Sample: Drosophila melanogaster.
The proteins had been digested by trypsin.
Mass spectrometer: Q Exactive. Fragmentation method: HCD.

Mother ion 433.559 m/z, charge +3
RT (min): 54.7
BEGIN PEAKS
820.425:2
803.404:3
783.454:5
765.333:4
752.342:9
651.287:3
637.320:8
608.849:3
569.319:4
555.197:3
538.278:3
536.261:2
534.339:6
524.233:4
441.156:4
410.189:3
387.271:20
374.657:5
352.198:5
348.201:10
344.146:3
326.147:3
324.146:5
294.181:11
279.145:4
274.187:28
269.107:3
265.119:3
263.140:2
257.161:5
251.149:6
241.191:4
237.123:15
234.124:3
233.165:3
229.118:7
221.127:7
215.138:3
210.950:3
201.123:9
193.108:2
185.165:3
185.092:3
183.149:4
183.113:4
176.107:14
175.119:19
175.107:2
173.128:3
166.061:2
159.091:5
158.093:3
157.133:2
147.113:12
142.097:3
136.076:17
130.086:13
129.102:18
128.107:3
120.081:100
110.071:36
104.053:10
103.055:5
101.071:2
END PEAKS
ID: PIHMGDNFIVR (confidence 0.99)
Chemical formula: C58H91N17O15S
Monoisotopic mass: 1297.6601 Da
Bonds covered: 8 of 10
Stretches of unproven order: P1-H3
Peak assignments: 104.05 imm. M, 110.07 imm. H, 120.08 imm. F, 158.09 y1-NH3, 175.12 y1, 183.15 a2, 251.15 int. IH, 257.16 y2-NH3, 269.11 int. HM, 274.19 y2, 326.15 b6^2, 348.20 b3, 374.66 b7-NH3^2, 387.27 y3, 441.16 int. HMGD, 534.34 y4, 536.26 b5, 651.29 b6, 765.33 b7, 803.40 y7-NH3, 820.43 y7